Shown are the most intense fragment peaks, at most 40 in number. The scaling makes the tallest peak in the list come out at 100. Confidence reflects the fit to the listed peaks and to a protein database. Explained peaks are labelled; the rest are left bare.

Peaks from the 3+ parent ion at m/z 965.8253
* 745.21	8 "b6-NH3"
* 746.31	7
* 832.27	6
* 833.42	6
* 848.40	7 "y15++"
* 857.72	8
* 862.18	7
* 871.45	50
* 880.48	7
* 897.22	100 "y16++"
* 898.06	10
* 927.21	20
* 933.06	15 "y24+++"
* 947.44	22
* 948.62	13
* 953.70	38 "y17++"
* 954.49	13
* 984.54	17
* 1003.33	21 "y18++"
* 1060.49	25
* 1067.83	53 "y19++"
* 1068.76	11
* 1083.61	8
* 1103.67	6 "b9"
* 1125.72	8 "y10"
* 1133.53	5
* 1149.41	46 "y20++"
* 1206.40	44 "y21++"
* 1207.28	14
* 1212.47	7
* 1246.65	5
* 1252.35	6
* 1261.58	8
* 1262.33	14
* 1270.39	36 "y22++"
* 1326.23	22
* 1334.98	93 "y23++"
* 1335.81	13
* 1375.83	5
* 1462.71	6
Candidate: VQEQNYEVIPETIVKDDYVLSSAQK
Confidence: fairly confident
PTMs: none; Chemical formula: C128H203N31O45; Error: -0.3 ppm; Bonds covered: 11 of 24; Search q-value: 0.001; Species: Staphylococcus aureus; Neutral mass: 2894.454 Da

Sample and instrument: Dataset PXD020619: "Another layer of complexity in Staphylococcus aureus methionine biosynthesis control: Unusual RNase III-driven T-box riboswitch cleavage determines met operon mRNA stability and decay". Source species: Staphylococcus aureus subsp. aureus str. Newman. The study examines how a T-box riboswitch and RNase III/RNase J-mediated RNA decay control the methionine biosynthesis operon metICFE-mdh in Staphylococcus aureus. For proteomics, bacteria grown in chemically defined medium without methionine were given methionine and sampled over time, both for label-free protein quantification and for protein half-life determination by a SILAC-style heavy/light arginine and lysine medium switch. Sample conditions: strain: Newman; material: cells; medium: chemically defined medium without methionine; treatment: methionine addition after methionine deprivation; dose: 10 mM methionine. Digestion of the proteins employed trypsin. The fragment scans are low resolution (about ±0.5 m/z).